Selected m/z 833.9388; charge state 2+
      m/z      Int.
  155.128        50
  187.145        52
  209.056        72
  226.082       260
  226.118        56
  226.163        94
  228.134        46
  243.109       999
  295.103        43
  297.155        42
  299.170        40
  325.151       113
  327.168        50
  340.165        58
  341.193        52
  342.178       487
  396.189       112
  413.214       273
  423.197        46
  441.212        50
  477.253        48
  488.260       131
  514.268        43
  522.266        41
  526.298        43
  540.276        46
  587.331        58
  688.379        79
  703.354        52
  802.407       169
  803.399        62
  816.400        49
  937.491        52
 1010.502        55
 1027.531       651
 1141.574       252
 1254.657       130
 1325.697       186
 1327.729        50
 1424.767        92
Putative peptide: NQVALNPQNTVFDAK(+8)
Posterior probability: 99%
Next best: none in contention
Modifications: a heavy SILAC label on K15
Elemental formula: C66[13C]6H115N19[15N]2O24
Calculated mass: 1665.8566 Da
Intensity explained: 84%
Cleavages seen: 11 of 14
Species: Homo sapiens
Neutral mass: 1665.863 Da
Order not fixed by the main ion series: N1-Q2, P7-N9
Peak assignments:
ion	m/z
y1	155.128
b2-NH3	226.082
int. PQ	226.118
y2	226.163
int. QV	228.134
b2	243.109
int. QVA	299.170
b3-NH3	325.151
int. NPQ	340.165
y3	341.193
b3	342.178
b4-NH3	396.189
b4	413.214
int. PQNT	441.212
y4	488.260
y9++	514.268
b5	526.298
int. PQNTV	540.276
y5	587.331
y6	688.379
y9-NH3	1010.502
y9	1027.531
y10	1141.574
y11	1254.657
y12	1325.697
y13	1424.767

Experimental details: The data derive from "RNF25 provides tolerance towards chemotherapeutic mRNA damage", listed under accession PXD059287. Taxonomy: Homo sapiens. Sample conditions: strain: HAP1; material: cells; dose: 5 µM; time: 4 hours; extract: diGly (ubiquitin remnant) peptide enrichment. Digest: trypsin. These are HCD spectra acquired on Q Exactive Plus.